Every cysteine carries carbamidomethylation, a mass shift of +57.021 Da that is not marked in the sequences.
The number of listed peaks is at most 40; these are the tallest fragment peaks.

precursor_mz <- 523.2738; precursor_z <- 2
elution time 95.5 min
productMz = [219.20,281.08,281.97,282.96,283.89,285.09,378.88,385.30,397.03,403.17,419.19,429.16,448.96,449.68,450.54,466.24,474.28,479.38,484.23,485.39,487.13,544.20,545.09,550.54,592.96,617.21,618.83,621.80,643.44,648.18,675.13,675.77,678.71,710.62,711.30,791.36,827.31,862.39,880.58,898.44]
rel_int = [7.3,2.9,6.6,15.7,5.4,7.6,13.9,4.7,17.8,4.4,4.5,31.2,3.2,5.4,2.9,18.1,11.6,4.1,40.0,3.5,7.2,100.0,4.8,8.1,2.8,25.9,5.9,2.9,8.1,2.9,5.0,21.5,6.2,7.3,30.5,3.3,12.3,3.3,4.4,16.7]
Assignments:
403.17	b4+
429.16	y4+
474.28	a5+
484.23	b5-H2O+
485.39	b5-H2O+ 13C
544.20	y5+
545.09	y5+ 13C
617.21	b6+
643.44	y6+
827.31	b8+
898.44	b9+
Best hit: TSTIVDPLAE, firm
PTMs: none
Chemical formula: C45H76N10O18
Calculated monoisotopic mass: 1044.5339 Da
Neutral mass: 1044.533 Da

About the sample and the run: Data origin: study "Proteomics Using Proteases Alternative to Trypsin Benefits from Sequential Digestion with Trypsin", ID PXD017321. The sample was obtained from Schizosaccharomyces pombe OY26. The sample: strain: oy26; material: whole cell lysate; extract: in-gel digest with GluC. Digest: Glu-C. Recorded with CID fragmentation (instrument: LTQ Orbitrap Elite). The fragment scans are low resolution (about ±0.5 m/z).